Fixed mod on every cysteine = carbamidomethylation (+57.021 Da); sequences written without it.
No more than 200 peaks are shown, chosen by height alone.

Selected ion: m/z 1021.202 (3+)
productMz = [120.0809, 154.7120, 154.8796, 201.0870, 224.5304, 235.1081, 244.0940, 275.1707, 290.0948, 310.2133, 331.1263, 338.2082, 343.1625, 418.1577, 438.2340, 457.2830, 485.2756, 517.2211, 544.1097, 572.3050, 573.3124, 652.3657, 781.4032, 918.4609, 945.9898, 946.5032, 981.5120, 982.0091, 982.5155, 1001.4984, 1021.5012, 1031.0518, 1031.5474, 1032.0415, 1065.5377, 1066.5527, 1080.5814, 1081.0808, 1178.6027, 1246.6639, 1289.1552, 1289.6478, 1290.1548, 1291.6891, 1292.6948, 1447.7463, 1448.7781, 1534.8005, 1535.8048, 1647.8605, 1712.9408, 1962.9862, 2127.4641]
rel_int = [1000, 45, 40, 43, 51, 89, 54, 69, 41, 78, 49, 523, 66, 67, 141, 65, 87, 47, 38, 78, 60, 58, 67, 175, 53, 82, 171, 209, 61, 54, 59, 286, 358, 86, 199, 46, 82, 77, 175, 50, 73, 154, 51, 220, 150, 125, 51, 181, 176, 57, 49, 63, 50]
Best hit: (-17.03)-QLLFSSDQVVAENISGVILFHETLYQK - 0.99
Modifications: cyclisation to pyroglutamate on the N-terminus; Formula: C141H217N33O43; Theoretical neutral mass: 3060.5808 Da; Intensity explained: 83%; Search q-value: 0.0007; Protein match: Fructose-bisphosphate aldolase (A0A2P0XIZ4); Species: Periplaneta americana; Order not shown by the fragments: Q1-L3, S6-Q8, E12-I14, S15-V17, T23-L24, Q26-K27
Identified fragments:
immonium F: 120.0809
int. AE: 201.0870
int. FS: 235.1081
y(2): 275.1707
int. SSD: 290.0948
a(3): 310.2133
b(3): 338.2082
int. SSDQ: 418.1577
y(3): 438.2340
b(4): 485.2756
b(5): 572.3050
b(5)+i: 573.3124
y(5): 652.3657
y(6): 781.4032
y(7): 918.4609
y(16)^2: 945.9898
y(17)^2: 981.5120
y(17)^2+i: 982.0091
y(17)^2+2i: 982.5155
b(9): 1001.4984
y(18)^2: 1031.0518
y(18)^2+i: 1031.5474
y(18)^2+2i: 1032.0415
y(8): 1065.5377
y(19)^2: 1080.5814
y(19)^2+i: 1081.0808
y(9): 1178.6027
y(23)^2: 1289.1552
y(23)^2+i: 1289.6478
y(23)^2+2i: 1290.1548
y(10): 1291.6891
y(10)+i: 1292.6948
y(13): 1534.8005
y(13)+i: 1535.8048

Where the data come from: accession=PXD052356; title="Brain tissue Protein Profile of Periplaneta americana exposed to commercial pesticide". The material is from Periplaneta americana. Conditions of this sample: material: brain tissue; treatment: commercial pesticide (Laxman Rekha). Protease for the digest: trypsin. Instrument: Q Exactive; fragmentation: HCD.